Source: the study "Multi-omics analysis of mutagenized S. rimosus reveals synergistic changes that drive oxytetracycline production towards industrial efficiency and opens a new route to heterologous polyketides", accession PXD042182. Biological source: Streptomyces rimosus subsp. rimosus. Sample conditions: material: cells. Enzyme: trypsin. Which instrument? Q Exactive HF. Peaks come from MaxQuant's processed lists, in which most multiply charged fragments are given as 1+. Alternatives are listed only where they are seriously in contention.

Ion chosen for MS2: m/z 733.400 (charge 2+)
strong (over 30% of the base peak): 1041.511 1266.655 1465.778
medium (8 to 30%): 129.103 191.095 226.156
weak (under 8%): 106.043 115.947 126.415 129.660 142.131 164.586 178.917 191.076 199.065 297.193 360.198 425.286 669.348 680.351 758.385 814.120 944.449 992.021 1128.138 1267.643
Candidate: KAPKPGEQQAAAGGR (confidence 0.99)
Modified residues: none
Formula: C61H104N22O20
Explained intensity: 82%
Backbone bonds with an ion: 7 of 14
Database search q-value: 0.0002
Protein's organism: Streptomyces rimosus
Neutral mass: 1464.785 Da
Explained peaks:
internal PK: 226.156
b3: 297.193
y4: 360.198
b4: 425.286
y14++: 669.348
y8: 758.385
y10: 944.449
y11: 1041.511
y13: 1266.655
precursor: 1465.778